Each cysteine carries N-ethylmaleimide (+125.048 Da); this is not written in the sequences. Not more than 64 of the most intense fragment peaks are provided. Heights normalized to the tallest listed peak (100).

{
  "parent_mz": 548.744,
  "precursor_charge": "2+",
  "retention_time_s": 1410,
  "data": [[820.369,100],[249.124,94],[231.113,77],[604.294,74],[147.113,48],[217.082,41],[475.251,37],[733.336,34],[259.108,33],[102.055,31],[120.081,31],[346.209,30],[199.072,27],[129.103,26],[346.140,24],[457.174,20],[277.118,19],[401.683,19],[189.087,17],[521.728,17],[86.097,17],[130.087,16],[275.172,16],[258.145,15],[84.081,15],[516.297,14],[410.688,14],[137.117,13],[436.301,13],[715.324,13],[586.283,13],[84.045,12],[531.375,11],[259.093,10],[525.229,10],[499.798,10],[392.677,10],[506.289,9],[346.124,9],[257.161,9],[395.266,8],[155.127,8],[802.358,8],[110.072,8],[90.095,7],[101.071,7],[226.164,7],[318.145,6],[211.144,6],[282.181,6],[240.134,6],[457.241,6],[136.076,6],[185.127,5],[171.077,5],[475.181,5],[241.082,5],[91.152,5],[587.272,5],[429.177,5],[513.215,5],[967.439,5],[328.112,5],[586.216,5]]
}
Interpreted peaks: 147.113 (y1 +K) | 275.172 (y2 +Q) | 346.209 (y3 +A) | 475.251 (y4 +E) | 604.294 (y5 +E) | 733.336 (y6 +E) | 820.369 (y7 +S) | 410.688 (y7^2) | 967.439 (y8 +F) | 277.118 (b2 +EF) | 129.103 (y1-18) | 130.087 (y1-17) | 257.161 (y2-18) | 258.145 (y2-17) | 457.241 (y4-18) | 586.283 (y5-18) | 587.272 (y5-17) | 715.324 (y6-18) | 802.358 (y7-18) | 401.683 (y7-18^2) | 259.108 (b2-18) | 346.140 (b3-18) | 475.181 (b4-18) | 102.055 (a1) | 249.124 (a2) | 189.087 (int. SE-28) | 199.072 (int. SE-18) | 217.082 (int. SE) | 241.082 (int. EE-18) | 259.093 (int. EE) | 328.112 (int. SEE-18) | 346.124 (int. SEE) | 84.045 (imm(E-18)) | 84.081 (imm(K-17)) | 101.071 (imm(Q)) | 120.081 (imm(F))
Top hit: EFSEEEAQK
Confidence in the match: confident
Bond coverage: 8 of 8
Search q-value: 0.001
Species: Drosophila melanogaster
Order taken from the database: none

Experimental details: Source species: Drosophila melanogaster. Recorded for this sample: strain: S2R+; material: cells; silac mix: Hakai knockdown (heavy) vs lacZ control knockdown (light), forward. Cleaved with trypsin. Instrument: Q Exactive Plus (fragmentation by HCD).